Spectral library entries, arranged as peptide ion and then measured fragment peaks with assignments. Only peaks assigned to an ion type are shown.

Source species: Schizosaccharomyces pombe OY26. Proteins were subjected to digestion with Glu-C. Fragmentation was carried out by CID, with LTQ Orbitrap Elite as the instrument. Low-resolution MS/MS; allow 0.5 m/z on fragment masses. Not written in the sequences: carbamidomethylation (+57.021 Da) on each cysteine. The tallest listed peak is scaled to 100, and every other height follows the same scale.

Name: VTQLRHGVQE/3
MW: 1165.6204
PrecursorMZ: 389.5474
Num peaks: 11
147.99 7 y1
173.09 3 a2
201.09 4 b2
258.09 2 y2-H2O
340.72 9 b9^3
432.32 4 y4
446.31 17 b8^2
483.97 17 y8^2
501.71 8 b9-NH3^2 or b9-H2O^2
510.52 100 b9^2
534.35 29 y9^2
Estimated confidence: secure

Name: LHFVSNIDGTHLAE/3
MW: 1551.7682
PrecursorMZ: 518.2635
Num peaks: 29
332.21 4 y3
371.71 9 y7^2
406.42 22 b7^2
419.24 4 y8-H2O^2
428.26 5 y8^2
463.90 23 b8^2
469.24 7 y4
566.36 3 b5-H2O
570.34 4 y5
584.42 3 b5
609.30 4 y6-H2O
610.38 2 y6-H2O isotope
611.47 6 b11^2
627.38 32 y6
628.35 5 y6 isotope
668.18 16 b12^2
680.45 4 b6-H2O
681.38 5 b6-NH3
694.83 18 b13-NH3^2 or b13-H2O^2
698.39 39 b6
699.38 12 b6 isotope
703.62 100 b13^2
724.37 17 y7-H2O
725.33 6 y7-H2O isotope
742.36 53 y7
743.35 14 y7 isotope
811.50 7 b7
812.43 2 b7 isotope
855.44 2 y8
Estimated confidence: secure

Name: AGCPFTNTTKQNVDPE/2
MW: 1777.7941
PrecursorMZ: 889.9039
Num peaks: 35
289.20 3 b3
360.22 17 y3
533.13 2 b5
634.40 4 b6
684.34 2 y6-NH3
701.64 9 b13-H2O^2 or y6
731.41 2 b7-NH3
768.07 20 b14^2
826.04 4 y14^2
829.34 8 y7
831.44 3 b8-H2O
832.28 4 b8-NH3
849.33 3 b8
930.43 7 y8
932.55 4 b9-H2O
933.37 4 b9-NH3
1031.60 9 y9
1032.68 4 y9 isotope
1078.50 9 b10
1145.68 6 y10
1188.52 3 b11-H2O
1206.49 5 b11
1228.72 3 y11-H2O
1246.65 28 y11
1247.78 6 y11 isotope
1320.62 5 b12
1401.70 3 b13-H2O
1402.71 5 b13-NH3
1419.70 48 b13
1420.74 19 b13 isotope
1490.71 11 y13
1491.90 3 y13 isotope
1517.81 11 b14-NH3
1534.73 100 b14
1535.72 43 b14 isotope
Estimated confidence: secure